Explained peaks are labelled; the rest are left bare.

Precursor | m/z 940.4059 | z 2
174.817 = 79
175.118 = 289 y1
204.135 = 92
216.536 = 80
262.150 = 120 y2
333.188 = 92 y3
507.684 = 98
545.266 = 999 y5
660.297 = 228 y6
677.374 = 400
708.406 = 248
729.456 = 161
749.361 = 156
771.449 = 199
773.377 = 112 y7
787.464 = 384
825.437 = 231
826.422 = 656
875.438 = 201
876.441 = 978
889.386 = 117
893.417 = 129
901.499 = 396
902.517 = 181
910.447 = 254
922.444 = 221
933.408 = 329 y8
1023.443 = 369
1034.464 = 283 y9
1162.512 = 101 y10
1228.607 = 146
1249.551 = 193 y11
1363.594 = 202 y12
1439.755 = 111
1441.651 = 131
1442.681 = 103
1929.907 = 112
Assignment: VSDSQNSQTC(+57.02)LDPDASR, probability 99%
Monoisotopic mass: 1878.8014 Da
Error: -2.2 ppm
Bonds covered: 11 of 16

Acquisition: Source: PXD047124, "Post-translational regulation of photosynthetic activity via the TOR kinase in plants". Organism(s): Nicotiana benthamiana. Conditions of this sample: material: leaf; treatment: biotin labelling; time: 2 h; extract: streptavidin enrichment of biotinylated proteins. Protease for the digest: trypsin. Instrument: Q Exactive, HCD.